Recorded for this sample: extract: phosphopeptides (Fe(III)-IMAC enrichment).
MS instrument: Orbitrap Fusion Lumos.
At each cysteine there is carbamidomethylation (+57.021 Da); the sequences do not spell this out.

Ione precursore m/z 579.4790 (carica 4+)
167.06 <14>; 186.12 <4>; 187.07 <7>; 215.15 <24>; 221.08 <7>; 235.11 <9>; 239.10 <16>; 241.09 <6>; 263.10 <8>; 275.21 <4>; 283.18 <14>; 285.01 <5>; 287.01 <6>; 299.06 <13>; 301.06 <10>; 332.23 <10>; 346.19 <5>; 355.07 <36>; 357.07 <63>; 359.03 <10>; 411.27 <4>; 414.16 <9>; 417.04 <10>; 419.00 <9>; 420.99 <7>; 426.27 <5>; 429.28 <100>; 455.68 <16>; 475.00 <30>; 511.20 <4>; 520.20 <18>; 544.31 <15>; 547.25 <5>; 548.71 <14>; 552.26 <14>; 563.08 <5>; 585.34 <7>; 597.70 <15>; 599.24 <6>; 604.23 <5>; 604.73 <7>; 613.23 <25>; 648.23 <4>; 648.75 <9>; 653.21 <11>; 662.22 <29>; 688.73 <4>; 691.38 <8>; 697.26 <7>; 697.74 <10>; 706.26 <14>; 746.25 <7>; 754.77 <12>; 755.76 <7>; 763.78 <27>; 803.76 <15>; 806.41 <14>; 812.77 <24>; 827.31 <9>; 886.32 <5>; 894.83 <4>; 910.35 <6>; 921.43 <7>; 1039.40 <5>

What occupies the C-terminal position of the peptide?
Residue: lysine (K).

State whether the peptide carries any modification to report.
Yes, it has phosphorylation on T7.

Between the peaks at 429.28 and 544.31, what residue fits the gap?
Peak-to-peak difference 115.03; matches aspartate (D), residue mass 115.03.

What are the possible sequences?
1. EREHCDT[Phospho]EGEADDFDPGKK - 99%

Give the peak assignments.
int. GK = 186.12, int. EG = 187.07, y4++ = 215.15, int. DF-CO = 235.11, int. DF = 263.10, y2 = 275.21, int. PGK = 283.18, y3 = 332.23, y6++ = 346.19, y4-H2O = 411.27, b6++ = 414.16, y4 = 429.28, b7-H3PO4++ = 455.68, b8-H3PO4++ = 520.20, y5 = 544.31, b9-H3PO4++ = 548.71, b4 = 552.26, b9++ = 597.70, b10-H3PO4++ = 613.23, b11-H3PO4++ = 648.75, b10-H2O++ = 653.21, b10++ = 662.22, b11-H2O++ = 688.73, y6 = 691.38, b11++ = 697.74, b12-H3PO4++ = 706.26, b12-H2O++ = 746.25, b13-H3PO4++ = 763.78, b13-H2O++ = 803.76, y7 = 806.41, b13++ = 812.77, b6 = 827.31, b15-H3PO4++ = 894.83, b7-H3PO4 = 910.35, y8 = 921.43, b8-H3PO4 = 1039.40